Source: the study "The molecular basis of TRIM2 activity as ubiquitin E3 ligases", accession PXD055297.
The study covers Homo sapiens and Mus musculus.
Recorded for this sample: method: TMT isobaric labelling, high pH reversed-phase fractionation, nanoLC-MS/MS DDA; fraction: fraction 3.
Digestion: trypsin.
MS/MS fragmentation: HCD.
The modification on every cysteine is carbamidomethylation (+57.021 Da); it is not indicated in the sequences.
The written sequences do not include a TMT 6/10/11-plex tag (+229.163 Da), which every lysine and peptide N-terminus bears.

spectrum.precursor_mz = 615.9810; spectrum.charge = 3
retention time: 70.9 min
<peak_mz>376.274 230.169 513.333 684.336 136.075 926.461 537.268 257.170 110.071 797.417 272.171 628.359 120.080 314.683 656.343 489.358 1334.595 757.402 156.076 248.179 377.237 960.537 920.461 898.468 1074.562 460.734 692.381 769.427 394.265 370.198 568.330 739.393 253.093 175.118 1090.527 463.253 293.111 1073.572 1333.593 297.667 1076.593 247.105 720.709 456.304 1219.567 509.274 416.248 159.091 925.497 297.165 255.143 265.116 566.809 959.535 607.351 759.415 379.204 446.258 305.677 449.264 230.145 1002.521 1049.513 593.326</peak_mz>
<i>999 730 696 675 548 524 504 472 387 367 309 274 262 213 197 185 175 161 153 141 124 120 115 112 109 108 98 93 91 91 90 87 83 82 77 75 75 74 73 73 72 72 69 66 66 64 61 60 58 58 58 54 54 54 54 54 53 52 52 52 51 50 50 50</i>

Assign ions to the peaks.
376.274 (y1), 230.169 (tag ion), 513.333 (y2), 684.336 (b3), 136.075 (imm(Y)), 926.461 (b5), 537.268 (b2), 257.170 (y2(2+)), 110.071 (imm(H)), 797.417 (b4), 628.359 (y3), 120.080 (imm(F)), 314.683 (y3(2+)), 656.343 (a3), 757.402 (y4), 377.237 (b1), 920.461 (y5), 898.468 (a5), 460.734 (y5(2+)), 769.427 (a4), 370.198 (y4-H2O(2+)), 739.393 (y4-H2O), 253.093 (internal DH), 293.111 (internal EY), 1333.593 (b8), 509.274 (a2), 265.116 (internal EY-CO), 379.204 (y4(2+)), 305.677 (y3-H2O(2+)), 1049.513 (y6)

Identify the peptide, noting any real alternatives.
FCFLEYEDHK
ID confidence: 99%

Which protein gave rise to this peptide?
Heterogeneous nuclear ribonucleoprotein Q (SYNCRIP, O60506, Homo sapiens), residues 288 to 297 (shared; other genes: 3).

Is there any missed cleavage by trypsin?
Missed cleavages: none.

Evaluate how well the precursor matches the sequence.
Theoretical m/z 615.9797; mass error +2.1 ppm.

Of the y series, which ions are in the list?
y1, y2, y3, y4, y5 and y6.